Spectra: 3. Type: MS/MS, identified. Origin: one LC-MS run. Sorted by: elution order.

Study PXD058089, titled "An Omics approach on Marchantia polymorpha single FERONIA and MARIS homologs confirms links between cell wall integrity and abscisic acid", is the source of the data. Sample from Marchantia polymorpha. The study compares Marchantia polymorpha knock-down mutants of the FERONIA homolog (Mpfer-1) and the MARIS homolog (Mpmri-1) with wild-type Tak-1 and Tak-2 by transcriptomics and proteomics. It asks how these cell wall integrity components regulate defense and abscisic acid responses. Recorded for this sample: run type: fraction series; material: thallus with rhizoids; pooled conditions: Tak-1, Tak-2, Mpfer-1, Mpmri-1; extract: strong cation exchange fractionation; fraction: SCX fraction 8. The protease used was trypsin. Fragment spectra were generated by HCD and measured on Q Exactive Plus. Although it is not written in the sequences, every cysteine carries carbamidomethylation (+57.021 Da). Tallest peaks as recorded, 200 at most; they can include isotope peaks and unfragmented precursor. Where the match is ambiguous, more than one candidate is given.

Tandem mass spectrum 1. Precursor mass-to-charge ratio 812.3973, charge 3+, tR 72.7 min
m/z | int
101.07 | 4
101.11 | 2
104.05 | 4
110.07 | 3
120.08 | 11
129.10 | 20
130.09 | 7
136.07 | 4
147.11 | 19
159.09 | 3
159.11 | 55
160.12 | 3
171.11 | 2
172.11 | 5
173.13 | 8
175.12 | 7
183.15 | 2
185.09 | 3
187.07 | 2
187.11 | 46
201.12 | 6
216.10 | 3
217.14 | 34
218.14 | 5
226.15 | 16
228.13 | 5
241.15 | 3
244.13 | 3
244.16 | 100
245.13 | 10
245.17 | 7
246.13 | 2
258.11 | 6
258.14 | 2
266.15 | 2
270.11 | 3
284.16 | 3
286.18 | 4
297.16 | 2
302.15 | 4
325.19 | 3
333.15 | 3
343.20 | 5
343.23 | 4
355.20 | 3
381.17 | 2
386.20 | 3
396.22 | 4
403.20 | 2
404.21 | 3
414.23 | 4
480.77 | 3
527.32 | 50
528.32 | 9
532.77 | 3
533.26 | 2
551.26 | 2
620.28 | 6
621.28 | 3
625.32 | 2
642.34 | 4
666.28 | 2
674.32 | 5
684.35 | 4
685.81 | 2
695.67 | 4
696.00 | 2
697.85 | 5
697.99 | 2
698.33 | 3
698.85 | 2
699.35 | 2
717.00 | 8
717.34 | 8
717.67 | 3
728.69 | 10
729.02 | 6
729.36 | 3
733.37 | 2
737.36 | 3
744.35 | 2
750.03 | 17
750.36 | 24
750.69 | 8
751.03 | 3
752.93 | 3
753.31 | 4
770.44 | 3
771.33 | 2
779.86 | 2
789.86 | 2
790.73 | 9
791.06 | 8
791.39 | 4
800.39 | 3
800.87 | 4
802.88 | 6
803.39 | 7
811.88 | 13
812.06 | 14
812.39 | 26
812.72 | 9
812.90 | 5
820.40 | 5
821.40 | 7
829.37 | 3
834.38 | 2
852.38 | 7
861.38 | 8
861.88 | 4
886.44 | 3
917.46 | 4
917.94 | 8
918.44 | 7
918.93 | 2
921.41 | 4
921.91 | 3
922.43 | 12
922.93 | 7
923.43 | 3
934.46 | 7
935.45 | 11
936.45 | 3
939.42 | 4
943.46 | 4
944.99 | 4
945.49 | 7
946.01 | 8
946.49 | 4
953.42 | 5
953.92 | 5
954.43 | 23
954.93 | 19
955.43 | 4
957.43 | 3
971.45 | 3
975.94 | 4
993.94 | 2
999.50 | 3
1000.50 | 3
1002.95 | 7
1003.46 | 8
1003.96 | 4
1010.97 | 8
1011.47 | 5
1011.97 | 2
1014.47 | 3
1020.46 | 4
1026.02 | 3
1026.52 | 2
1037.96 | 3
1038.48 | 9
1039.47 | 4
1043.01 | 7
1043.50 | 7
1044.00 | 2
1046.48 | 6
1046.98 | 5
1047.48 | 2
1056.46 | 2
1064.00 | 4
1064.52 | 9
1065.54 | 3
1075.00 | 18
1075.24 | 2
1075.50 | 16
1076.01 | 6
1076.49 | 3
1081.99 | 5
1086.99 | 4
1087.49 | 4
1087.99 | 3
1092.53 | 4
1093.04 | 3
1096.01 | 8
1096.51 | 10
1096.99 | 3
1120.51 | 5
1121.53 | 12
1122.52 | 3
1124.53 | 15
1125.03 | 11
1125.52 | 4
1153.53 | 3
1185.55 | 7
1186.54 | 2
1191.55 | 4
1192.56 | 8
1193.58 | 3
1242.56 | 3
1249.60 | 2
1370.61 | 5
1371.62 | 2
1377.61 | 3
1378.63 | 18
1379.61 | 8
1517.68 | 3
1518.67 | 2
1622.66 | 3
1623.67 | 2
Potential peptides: {"SVVGAADHDSVFGQFM(+15.99)KDPSVPK at M+1": 0.99}
Share of listed intensity explained: 64% | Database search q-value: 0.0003
Identified fragments: 101.07 Imm-Q, 101.11 Imm-K, 104.05 Imm-M, 110.07 Imm-H, 120.08 Imm-F, 129.10 y1-H2O, 130.09 y1-NH3, 147.11 y1, 159.11 a2, 160.12 a2 13C, 185.09 int PS, 187.07 int AD, 187.11 b2, 226.15 y2-H2O, 228.13 int VGA, 244.13 int KD, 244.16 y2, 245.17 y2 13C, 258.11 int AAD, 266.15 int PSV-H2O, 284.16 int PSV, 286.18 b3, 325.19 b4-H2O, 333.15 int FGQ, 343.20 b4, 343.23 y3, 396.22 b5-H2O, 414.23 b5, 527.32 y5, 528.32 y5 13C, 532.77 y9(2+), 551.26 int QFM(+15.99)K, 625.32 y11(2+), 642.34 y6, 685.81 b14(2+), 698.85 y12(2+), 699.35 y12(2+) 13C, 717.00 y20(3+), 717.34 y20(3+) 13C, 717.67 y20(3+) 13C2, 737.36 b8, 750.03 y21(3+), 750.36 y21(3+) 13C, 750.69 y21(3+) 13C2, 751.03 y21(3+) 13C3, 770.44 y7, 790.73 precursor-CH4SO(3+), 791.06 precursor-CH4SO(3+) 13C, 791.39 precursor-CH4SO(3+) 13C2, 812.06 precursor(3+), 812.39 precursor(3+) 13C, 812.72 precursor(3+) 13C2, 834.38 b9-H2O, 852.38 b9, 917.46 y8, 917.94 y16(2+), 918.44 y16(2+) 13C, 921.41 b10-H2O, 939.42 b10, 954.43 b18(2+), 954.93 b18(2+) 13C, 955.43 b18(2+) 13C2, 993.94 b19-H2O(2+), 1002.95 b19(2+), 1003.46 b19(2+) 13C, 1003.96 b19(2+) 13C2, 1010.97 y18(2+), 1011.47 y18(2+) 13C, 1011.97 y18(2+) 13C2, 1020.46 b11-H2O, 1037.96 b20-NH3(2+), 1038.48 b11, 1043.01 y20-CH4SO(2+), 1043.50 y20-CH4SO(2+) 13C, 1044.00 y20-CH4SO(2+) 13C2, 1046.48 b20(2+), 1046.98 b20(2+) 13C, 1047.48 b20(2+) 13C2, 1064.52 y9, 1075.00 y20(2+), 1075.50 y20(2+) 13C, 1076.01 y20(2+) 13C2, 1086.99 b21-H2O(2+), 1087.49 b21-H2O(2+) 13C, 1087.99 b21-H2O(2+) 13C2, 1096.01 b21(2+), 1096.51 b21(2+) 13C, 1124.53 y21(2+), 1125.03 y21(2+) 13C, 1185.55 b12, 1242.56 b13, 1249.60 y11, 1370.61 b14, 1371.62 b14 13C, 1517.68 b15

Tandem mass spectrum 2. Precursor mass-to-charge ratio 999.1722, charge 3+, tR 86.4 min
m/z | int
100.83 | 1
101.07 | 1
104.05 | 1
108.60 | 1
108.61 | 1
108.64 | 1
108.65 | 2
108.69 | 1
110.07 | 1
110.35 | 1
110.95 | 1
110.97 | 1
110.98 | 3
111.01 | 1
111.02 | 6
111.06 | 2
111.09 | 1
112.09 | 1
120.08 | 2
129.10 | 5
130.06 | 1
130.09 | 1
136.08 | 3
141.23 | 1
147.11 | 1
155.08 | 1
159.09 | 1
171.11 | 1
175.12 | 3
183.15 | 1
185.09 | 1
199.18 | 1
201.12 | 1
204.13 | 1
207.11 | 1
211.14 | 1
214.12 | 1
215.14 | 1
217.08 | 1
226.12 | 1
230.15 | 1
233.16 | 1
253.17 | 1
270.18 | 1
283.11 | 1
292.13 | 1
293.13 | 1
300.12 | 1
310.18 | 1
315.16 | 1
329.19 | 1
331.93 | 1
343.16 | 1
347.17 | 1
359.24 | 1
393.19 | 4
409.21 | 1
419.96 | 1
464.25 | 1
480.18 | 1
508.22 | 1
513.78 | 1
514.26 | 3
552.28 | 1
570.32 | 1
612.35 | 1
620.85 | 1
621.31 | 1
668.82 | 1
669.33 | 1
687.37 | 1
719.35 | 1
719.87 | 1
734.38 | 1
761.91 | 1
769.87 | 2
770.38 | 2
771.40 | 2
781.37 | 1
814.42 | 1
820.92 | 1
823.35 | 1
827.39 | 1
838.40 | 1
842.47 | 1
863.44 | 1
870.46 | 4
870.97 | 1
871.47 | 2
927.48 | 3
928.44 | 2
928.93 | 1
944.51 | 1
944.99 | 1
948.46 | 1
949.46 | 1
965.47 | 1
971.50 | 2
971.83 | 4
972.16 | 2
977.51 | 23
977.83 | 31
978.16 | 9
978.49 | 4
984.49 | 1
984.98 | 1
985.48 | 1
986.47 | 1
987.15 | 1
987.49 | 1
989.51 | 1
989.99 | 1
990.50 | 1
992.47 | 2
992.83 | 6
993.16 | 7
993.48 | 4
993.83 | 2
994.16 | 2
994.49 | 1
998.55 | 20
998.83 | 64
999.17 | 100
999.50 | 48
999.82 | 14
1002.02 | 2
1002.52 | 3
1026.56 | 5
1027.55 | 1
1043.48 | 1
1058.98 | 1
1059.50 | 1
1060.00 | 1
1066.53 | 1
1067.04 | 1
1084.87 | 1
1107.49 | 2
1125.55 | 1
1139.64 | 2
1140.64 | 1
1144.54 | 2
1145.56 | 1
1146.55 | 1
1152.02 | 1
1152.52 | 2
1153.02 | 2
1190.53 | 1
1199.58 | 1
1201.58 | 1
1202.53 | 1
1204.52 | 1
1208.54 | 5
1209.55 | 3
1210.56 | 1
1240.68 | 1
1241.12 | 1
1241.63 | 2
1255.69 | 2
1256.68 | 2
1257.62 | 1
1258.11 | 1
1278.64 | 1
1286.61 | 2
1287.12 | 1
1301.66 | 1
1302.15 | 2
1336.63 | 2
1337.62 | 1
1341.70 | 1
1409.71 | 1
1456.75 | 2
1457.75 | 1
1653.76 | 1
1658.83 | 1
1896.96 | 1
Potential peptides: {"LREDGSLVGVLTTDTTKTDEEILDM(+15.99)AR at M+1": 0.99}
Share of listed intensity explained: 71% | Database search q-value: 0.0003 | Protein's organism: Marchantia polymorpha
Identified fragments: 104.05 Imm-M, 112.09 Imm-R-NH3, 175.12 y1, 253.17 b2-NH3, 270.18 int LVG, 329.19 y3-CH4SO, 393.19 y3, 464.25 b9(2+), 508.22 y4, 513.78 b10(2+), 514.26 b4, 570.32 b11(2+), 620.85 b12(2+), 621.31 y5, 668.82 y11(2+), 669.33 y11(2+) 13C, 719.35 y12(2+), 719.87 b14-H2O(2+), 734.38 y6, 769.87 y13(2+), 771.40 b7, 820.92 b16-H2O(2+), 827.39 y14(2+), 842.47 a8, 863.44 y7, 870.46 b8, 871.47 b8 13C, 927.48 b9, 928.44 y16(2+), 944.51 b18(2+), 977.51 precursor-CH4SO(3+), 977.83 precursor-CH4SO(3+) 13C, 984.98 y17(2+), 985.48 y17(2+) 13C, 992.47 y8, 992.83 precursor-H2O(3+), 993.16 precursor-H2O(3+) 13C, 993.48 precursor-H2O(3+) 13C2, 993.83 precursor-H2O(3+) 13C3, 998.83 precursor(3+), 999.17 precursor(3+) 13C, 999.50 precursor(3+) 13C2, 999.82 precursor(3+) 13C3, 1002.02 b19(2+), 1002.52 b19(2+) 13C, 1026.56 b10, 1066.53 b20(2+), 1067.04 b20(2+) 13C, 1107.49 y9, 1139.64 b11, 1140.64 b11 13C, 1144.54 y10-CH4SO, 1190.53 y10-H2O, 1208.54 y10, 1209.55 y10 13C, 1210.56 y10 13C2, 1240.68 b12, 1241.12 y23(2+), 1241.63 y23(2+) 13C, 1301.66 b24(2+), 1336.63 y11, 1337.62 y11 13C, 1456.75 b14, 1457.75 b14 13C, 1653.76 y14, 1658.83 b16

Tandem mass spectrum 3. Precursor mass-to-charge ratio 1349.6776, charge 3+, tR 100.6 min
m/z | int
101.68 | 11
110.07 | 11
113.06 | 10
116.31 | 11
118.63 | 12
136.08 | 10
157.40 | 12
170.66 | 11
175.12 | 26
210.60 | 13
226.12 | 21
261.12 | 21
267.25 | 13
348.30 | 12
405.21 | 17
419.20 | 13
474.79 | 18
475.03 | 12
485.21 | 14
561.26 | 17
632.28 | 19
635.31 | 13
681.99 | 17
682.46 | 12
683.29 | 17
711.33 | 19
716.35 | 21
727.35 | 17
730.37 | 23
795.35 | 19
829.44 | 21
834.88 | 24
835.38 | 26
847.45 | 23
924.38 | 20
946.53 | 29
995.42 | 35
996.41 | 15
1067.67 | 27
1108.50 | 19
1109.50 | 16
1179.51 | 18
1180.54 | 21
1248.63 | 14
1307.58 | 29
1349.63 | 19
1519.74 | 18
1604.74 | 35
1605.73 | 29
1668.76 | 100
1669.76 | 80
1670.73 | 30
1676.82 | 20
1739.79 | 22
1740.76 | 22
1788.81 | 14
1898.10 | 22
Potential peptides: {"GALEYTIVVAETANSPATLQYLAPYTGAALAEYFM(+15.99)YR at M+2": 0.85, "other": 0.15}
Share of listed intensity explained: 52% | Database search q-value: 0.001
Identified fragments: 136.08 Imm-Y, 175.12 y1, 261.12 int PY, 485.21 y3, 561.26 int PYTGAA, 632.28 y4, 635.31 b6, 730.37 b7-H2O, 795.35 y5, 829.44 b8-H2O, 834.88 y14(2+), 835.38 y14(2+) 13C, 847.45 b8, 924.38 y6, 946.53 b9, 995.42 y7, 1108.50 y8, 1109.50 y8 13C, 1307.58 y11, 1519.74 b15, 1668.76 y14, 1669.76 y14 13C, 1739.79 y15